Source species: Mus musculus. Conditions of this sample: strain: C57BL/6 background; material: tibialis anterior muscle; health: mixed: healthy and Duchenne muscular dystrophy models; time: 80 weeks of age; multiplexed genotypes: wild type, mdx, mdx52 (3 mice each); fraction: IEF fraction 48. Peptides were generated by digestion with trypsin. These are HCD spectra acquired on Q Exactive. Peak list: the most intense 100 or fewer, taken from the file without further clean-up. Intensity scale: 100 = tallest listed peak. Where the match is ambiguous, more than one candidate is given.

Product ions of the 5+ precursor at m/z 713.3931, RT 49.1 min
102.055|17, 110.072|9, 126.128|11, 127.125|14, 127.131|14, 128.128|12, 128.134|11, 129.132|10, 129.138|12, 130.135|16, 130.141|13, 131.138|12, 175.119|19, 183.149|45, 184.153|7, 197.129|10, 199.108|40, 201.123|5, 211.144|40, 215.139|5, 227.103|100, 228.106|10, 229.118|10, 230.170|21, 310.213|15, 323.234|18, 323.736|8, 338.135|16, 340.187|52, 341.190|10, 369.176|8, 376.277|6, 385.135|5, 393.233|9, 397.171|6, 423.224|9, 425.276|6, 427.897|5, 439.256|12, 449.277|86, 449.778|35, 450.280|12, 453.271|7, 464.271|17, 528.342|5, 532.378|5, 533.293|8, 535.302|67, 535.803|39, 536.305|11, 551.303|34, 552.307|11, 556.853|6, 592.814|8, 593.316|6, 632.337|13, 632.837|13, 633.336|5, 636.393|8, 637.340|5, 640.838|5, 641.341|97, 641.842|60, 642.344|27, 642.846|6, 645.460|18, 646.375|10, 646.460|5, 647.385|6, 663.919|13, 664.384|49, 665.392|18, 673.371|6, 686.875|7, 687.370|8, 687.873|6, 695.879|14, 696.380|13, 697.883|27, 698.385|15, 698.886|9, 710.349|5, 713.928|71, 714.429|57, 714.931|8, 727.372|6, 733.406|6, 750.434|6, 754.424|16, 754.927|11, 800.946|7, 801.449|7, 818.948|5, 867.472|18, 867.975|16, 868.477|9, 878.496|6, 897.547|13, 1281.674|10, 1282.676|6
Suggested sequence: (+229.16)-YASIC(+57.02)QQNGIVPIVEPGILPDGDHDLK(+229.16)R - 90%
PTMs: a TMT 6/10/11-plex tag on the N-terminus, carbamidomethylation on C5 and a TMT 6/10/11-plex tag on K27; Chemical formula: C152[13C]8H258N40[15N]2O47S; Monoisotopic mass: 3561.9019 Da; Explained intensity: 75%; Bonds covered: 13 of 27; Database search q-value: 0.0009; Source protein: Fructose-bisphosphate aldolase (Aldoa, Q6NY00); Position in protein: 174-201; Protein's organism: Mus musculus; Stretches of unproven order: C5-G17, G22-D23, H24-D25
Fragment assignments: 102.055: immonium E, 110.072: immonium H, 126.128: reporter ion, 127.125: reporter ion, 127.131: reporter ion, 128.128: reporter ion, 128.134: reporter ion, 129.132: reporter ion, 129.138: reporter ion, 130.135: reporter ion, 130.141: reporter ion, 131.138: reporter ion, 175.119: y1, 183.149: int. PI-CO, 184.153: int. PI-CO+i, 197.129: int. VP, 199.108: int. EP-CO, 201.123: int. SI, 211.144: int. PI, 227.103: int. EP, 228.106: int. EP+i, 229.118: int. VE, 230.170: cleaved tag, 310.213: int. IVP, 323.234: y3^2, 323.736: y3^2+i, 385.135: int. PDGD, 393.233: b1, 427.897: y9^3, 439.256: int. PIVE, 449.277: y5^2, 449.778: y5^2+i, 450.280: y5^2+2i, 464.271: b2, 532.378: y2, 533.293: b3-H2O, 535.302: y7^2, 535.803: y7^2+i, 536.305: int. PIVEP, 551.303: b3, 552.307: b3+i, 592.814: y8^2, 593.316: y8^2+i, 632.337: y9-H2O^2, 632.837: y9-H2O^2+i, 633.336: y9-H2O^2+2i, 636.393: a4, 641.341: y9^2, 641.842: y9^2+i, 642.344: y9^2+2i, 642.846: y9^2+3i, 645.460: y3, 646.375: b4-H2O, 646.460: y3+i, 664.384: b4, 665.392: b4+i, 697.883: y10^2, 698.385: y10^2+i, 698.886: y10^2+2i, 754.424: y11^2, 754.927: y11^2+i, 897.547: y5, 1281.674: y9, 1282.676: y9+i